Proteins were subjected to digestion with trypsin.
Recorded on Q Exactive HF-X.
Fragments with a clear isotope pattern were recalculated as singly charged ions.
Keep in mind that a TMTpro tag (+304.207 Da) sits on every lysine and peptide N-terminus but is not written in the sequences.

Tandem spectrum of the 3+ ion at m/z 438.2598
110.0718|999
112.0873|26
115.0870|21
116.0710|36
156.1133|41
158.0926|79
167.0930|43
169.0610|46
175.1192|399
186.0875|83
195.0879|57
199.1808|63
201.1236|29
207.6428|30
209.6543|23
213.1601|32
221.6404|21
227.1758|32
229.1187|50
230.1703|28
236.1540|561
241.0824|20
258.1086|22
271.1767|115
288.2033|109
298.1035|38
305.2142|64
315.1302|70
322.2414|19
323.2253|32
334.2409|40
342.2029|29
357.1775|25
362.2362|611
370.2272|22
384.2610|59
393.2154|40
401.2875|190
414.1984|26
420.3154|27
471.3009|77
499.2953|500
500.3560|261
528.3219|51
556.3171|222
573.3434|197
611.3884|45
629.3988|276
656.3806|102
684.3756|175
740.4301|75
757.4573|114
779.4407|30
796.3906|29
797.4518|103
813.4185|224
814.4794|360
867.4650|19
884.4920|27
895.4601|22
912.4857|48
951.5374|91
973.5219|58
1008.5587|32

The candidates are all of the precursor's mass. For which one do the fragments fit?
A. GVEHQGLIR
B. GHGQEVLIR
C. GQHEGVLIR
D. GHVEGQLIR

B, which is GHGQEVLIR. Matched b and y ions per candidate: 6 for A, 14 for B, 8 for C and 8 for D.

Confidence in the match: 99%
Peak labels: 110.0718 [imm(H)], 362.2362 [b_1], 499.2953 [b_2], 175.1192 [y_1], 814.4794 [y_7], 629.3988 [y_5], 500.3560 [y_4], 813.4185 [b_5], 556.3171 [b_3], 401.2875 [y_3], 684.3756 [b_4], 271.1767 [y_2-NH3], 757.4573 [y_6], 288.2033 [y_2], 797.4518 [y_7-NH3], 656.3806 [a_4], 951.5374 [y_8], 186.0875 [internal-GQ], 158.0926 [y_1-NH3], 471.3009 [a_2], 740.4301 [y_6-NH3], 315.1302 [internal-GQE], 305.2142 [intact tag], 199.1808 [internal-LI-CO], 384.2610 [y_3-NH3], 195.0879 [internal-HG], 528.3219 [a_3], 229.1187 [internal-EV], 912.4857 [b_6], 611.3884 [y_5-H2O], 167.0930 [internal-HG-CO], 334.2409 [a_1], 227.1758 [internal-LI], 213.1601 [internal-VL], 796.3906 [b_5-NH3], 342.2029 [internal-EVL], 201.1236 [internal-EV-CO], 884.4920 [a_6], 414.1984 [internal-GQEV], 112.0873 [imm(R-NH3)], 357.1775 [internal-QEV], 895.4601 [b_6-NH3], 258.1086 [internal-QE], 370.2272 [y_6-H2O^2+]